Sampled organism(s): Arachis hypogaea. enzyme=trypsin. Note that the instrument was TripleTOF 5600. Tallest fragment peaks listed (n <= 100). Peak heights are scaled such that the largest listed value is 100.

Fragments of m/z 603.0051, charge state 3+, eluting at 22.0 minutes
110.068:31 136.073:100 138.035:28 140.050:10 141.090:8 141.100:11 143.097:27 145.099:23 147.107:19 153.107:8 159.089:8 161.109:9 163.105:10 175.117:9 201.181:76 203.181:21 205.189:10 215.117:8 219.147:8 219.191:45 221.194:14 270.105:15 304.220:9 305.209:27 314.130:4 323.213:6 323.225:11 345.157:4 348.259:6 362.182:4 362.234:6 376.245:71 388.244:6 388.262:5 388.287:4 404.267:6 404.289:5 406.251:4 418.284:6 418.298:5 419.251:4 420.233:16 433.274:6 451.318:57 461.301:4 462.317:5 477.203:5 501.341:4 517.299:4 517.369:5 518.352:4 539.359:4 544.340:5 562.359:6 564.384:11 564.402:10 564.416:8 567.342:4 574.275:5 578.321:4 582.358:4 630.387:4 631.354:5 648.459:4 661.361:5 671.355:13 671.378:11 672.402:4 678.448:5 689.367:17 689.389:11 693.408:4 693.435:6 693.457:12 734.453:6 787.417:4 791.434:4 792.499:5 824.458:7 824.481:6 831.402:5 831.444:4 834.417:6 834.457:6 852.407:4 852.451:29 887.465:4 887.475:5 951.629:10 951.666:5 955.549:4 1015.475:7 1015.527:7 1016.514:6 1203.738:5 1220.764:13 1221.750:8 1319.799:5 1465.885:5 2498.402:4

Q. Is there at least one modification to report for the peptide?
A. Yes: an iTRAQ 8-plex tag on the N-terminus and an iTRAQ 8-plex tag on K10.

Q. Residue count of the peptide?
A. Peptide length = 10 residues.

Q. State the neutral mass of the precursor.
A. 1805.993 Da [(m/z − 1.00728) × 3].

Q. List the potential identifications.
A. [iTRAQ8plex]-APESYYVELK[iTRAQ8plex]
Reliability: confident, 99%

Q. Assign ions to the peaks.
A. 136.073 = imm. Y; 376.245 = b1+; 451.318 = y1+; 852.451 = b5+; 305.209 = cleaved tag; 689.367 = b4+; 671.378 = b4-H2O+; 564.402 = y2+; 1015.475 = b6+; 348.259 = a1+; 693.435 = y3+; 388.244 = y4-NH3++; 834.417 = b5-H2O+; 792.499 = y4+; 314.130 = int PES; 955.549 = y5+

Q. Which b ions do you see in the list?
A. b1, b4, b5 and b6.

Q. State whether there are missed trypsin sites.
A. Zero missed sites.

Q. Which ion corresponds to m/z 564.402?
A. The peak at m/z 564.402 comes from y2+, that is, the last 2 residues (LK), charge 1+.

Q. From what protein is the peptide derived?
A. Aminotransferase class I/classII large domain-containing protein (Ahy_A08g038286, A0A445BT26), residues 346 to 355 (not unique: other genes encoding it, 1).